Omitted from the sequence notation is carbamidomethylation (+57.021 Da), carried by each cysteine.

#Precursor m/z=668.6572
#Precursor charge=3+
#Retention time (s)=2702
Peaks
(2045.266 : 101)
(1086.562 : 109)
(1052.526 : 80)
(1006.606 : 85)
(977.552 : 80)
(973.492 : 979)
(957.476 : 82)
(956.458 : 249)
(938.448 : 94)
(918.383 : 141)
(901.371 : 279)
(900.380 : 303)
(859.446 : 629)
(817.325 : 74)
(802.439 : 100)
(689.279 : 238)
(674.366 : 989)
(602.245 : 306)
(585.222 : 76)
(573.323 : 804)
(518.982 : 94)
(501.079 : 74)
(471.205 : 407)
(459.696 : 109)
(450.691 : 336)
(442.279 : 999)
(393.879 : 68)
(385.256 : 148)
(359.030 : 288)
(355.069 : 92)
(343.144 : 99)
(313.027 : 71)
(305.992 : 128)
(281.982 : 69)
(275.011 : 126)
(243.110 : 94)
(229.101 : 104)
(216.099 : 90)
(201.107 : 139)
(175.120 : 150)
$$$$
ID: PMNQMSQTLNGQTMGPLR (confidence 0.99)
Modified residues: none; Formula: C81H138N26O27S3; Mass error: +5.5 ppm; Bond coverage: 15 of 17; Species: Homo sapiens; Measured neutral mass: 2002.950 Da; Order not fixed by the main ion series: P1-M2, P16-L17
Annotation:
175.120,y1
201.107,a2
216.099,int(SQ)
229.101,b2
243.110,int(NQ)
343.144,b3
385.256,y3
442.279,y4
471.205,b4
573.323,y5
585.222,b5-NH3
602.245,b5
674.366,y6
689.279,b6
802.439,y7
817.325,b7
859.446,y8
900.380,b8-H2O
901.371,b8-NH3
918.383,b8
956.458,y9-NH3
973.492,y9
1086.562,y10

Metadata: The sample was taken from Homo sapiens. Enzymatic digestion was performed using trypsin. Acquired with HCD fragmentation.